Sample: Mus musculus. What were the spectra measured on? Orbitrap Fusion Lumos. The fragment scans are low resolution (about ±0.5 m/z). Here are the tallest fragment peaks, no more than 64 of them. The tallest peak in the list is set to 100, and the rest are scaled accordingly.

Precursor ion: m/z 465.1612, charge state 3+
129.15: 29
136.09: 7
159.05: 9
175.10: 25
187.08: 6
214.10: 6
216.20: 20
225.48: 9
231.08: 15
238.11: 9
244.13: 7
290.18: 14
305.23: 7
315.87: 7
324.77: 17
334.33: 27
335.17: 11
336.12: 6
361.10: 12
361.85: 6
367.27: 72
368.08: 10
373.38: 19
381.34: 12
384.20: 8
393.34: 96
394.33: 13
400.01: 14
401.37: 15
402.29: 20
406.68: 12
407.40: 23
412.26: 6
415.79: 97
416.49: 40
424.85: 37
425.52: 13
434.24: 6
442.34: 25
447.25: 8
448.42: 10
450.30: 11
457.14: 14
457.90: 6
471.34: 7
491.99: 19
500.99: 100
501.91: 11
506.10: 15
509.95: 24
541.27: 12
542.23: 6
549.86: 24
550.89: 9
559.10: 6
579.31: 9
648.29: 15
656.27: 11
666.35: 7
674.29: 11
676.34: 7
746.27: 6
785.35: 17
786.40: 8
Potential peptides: no reliable match